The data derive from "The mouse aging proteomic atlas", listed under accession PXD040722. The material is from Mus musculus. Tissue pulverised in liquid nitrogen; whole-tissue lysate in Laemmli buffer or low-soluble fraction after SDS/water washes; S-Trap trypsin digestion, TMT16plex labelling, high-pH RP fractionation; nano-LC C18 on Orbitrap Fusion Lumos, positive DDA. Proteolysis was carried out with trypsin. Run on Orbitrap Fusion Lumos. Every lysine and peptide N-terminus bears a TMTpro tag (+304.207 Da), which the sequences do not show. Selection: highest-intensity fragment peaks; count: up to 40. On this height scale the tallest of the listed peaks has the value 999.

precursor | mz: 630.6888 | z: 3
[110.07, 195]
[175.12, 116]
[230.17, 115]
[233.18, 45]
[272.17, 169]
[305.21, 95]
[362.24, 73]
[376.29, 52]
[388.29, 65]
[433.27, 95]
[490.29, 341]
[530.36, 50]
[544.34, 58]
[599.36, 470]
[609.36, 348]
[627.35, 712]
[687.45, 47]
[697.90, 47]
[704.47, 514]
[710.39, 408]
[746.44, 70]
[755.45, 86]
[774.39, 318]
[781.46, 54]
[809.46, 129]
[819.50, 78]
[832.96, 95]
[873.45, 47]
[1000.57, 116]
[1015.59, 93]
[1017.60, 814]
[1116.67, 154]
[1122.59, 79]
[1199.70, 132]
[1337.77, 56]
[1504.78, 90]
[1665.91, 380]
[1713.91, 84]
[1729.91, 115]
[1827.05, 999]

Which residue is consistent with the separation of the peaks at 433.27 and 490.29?
A difference of 57.02 is observed; it matches glycine (G), residue mass 57.02.

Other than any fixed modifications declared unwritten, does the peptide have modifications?
Yes, this peptide has oxidation on M5.

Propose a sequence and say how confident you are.
GAGHM(ox)VPTDKPR (confidence 0.99)

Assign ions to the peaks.
ion	m/z
imm H	110.07
y1	175.12
y2	272.17
intact tag	305.21
b1	362.24
b2	433.27
b3	490.29
int(KP)	530.36
a4	599.36
parent-CH4SO 3+	609.36
b4	627.35
y3-NH3	687.45
y3	704.47
b5-CH4SO	710.39
int(PTDK)	746.44
b5	774.39
b6-CH4SO	809.46
y4	819.50
b6	873.45
y6-NH3	1000.57
y6	1017.60
y7	1116.67
b9-CH4SO	1122.59
y8-CH4SO	1199.70

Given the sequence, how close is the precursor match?
The error is +0.4 ppm, given a calculated m/z of 630.6886.

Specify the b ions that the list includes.
b1, b2, b3, b4, b5 and b6.

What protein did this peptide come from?
Lysosomal protective protein (Ctsa, P16675), residues 448 to 459.